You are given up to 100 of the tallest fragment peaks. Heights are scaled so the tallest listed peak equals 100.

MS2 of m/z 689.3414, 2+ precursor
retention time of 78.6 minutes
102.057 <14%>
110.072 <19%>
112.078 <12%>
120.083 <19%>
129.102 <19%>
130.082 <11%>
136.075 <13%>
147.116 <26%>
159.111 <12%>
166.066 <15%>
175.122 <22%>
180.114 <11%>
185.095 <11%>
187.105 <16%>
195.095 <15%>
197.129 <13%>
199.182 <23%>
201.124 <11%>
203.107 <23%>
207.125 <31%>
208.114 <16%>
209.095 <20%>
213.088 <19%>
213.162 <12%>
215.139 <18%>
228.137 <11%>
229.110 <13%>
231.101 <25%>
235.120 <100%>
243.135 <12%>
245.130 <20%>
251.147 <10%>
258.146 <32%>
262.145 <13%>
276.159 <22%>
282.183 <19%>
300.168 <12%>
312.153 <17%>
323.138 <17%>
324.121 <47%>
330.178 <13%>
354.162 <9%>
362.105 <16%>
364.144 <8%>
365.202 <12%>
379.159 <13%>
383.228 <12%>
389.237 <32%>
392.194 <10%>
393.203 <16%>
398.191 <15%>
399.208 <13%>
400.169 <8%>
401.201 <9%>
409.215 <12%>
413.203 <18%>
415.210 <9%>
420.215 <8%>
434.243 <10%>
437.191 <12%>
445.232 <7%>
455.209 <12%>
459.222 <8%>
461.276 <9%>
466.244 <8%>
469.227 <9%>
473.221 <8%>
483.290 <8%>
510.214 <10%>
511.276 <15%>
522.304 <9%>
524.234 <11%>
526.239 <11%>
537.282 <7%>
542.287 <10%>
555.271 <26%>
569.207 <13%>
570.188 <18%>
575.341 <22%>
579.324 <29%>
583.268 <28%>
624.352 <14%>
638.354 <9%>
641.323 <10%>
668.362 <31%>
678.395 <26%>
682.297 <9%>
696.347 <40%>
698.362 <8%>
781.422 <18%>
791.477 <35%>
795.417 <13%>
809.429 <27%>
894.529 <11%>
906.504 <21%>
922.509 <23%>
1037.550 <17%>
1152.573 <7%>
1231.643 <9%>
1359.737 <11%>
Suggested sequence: QPDMDLVGIFSR, probability 99%
Theoretical neutral mass: 1376.6758 Da; Bond coverage: 9 of 11; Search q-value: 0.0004; Order taken from the database: Q1-P2, F10-S11
Marked peaks:
- y1, 175.122
- y3, 409.215
- y4, 522.304
- y5, 579.324
- y6, 678.395
- y7, 791.477
- y8, 906.504
- y9, 1037.550
- y10, 1152.573
- y3-NH3, 392.194
- b2-NH3, 209.095
- b3-H2O, 323.138
- b3-NH3, 324.121
- b5-H2O, 569.207
- b5-NH3, 570.188
- immonium F, 120.083
Further peaks fit a co-eluting peptide: LLPHYAGGLVETEISVLEK, 3+, precursor 690.05. Ions: y3 389.237, y5 575.341, b5 624.352, b8 809.429, b9 922.509

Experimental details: Species of origin: Corynebacterium glutamicum ATCC 13032. Sample details: strain: ATCC 13032; genotype: wild type; material: cells; medium: glucose minimal medium; time: late exponential phase; treatment: regular iron; dose: 36 µM iron. Proteins were cut into peptides with trypsin. MS instrument: TripleTOF 6600.